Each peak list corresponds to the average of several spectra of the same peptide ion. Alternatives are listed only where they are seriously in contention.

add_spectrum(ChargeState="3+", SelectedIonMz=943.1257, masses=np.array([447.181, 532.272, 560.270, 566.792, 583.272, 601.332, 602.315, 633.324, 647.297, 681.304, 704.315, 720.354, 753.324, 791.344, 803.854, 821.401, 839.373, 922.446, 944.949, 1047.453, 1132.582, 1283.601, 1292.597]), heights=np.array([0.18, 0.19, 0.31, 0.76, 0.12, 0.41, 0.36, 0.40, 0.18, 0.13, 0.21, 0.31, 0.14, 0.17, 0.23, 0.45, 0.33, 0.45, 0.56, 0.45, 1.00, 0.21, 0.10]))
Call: LSDMIGSSSDSVLSSGTAPITTSGAATSAR
Estimated confidence: 90%
Mods: none | Formula: C114H195N33O48S | Theoretical neutral mass: 2826.3553 Da | Backbone bonds with an ion: 11 of 29
Peak identities: [(633.32, "y7"), (720.35, "y8"), (821.40, "y9"), (922.45, "y10"), (1132.58, "y12"), (566.79, "y12^2+"), (602.32, "y13^2+"), (447.18, "b4"), (560.27, "b5"), (704.32, "b7"), (791.34, "b8"), (1292.60, "b13"), (532.27, "a5")]

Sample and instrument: Taxon: Zea mays. Fragmented using CID.